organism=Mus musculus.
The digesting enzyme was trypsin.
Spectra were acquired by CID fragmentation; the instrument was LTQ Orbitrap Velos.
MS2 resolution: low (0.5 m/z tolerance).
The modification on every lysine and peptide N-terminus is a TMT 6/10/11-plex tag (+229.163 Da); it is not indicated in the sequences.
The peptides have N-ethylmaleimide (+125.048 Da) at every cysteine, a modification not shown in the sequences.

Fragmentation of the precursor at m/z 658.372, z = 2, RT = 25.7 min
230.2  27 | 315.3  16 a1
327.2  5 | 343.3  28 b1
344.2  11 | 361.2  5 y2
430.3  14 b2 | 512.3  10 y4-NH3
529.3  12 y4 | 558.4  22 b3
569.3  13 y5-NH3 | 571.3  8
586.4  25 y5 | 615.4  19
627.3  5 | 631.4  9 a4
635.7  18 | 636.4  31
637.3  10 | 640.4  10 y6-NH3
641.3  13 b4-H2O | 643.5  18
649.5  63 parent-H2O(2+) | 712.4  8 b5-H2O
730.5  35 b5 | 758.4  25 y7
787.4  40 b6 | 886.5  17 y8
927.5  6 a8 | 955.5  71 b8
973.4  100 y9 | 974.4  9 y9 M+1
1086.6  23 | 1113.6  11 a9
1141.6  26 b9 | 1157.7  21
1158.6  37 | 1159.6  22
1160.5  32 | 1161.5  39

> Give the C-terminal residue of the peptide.
Arginine (R).

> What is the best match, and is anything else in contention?
1. LSQTAGPAWR [99%]

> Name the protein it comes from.
Alpha-ketoglutarate-dependent dioxygenase alkB homolog 3 (Alkbh3, Q8K1E6), residues 34 to 43.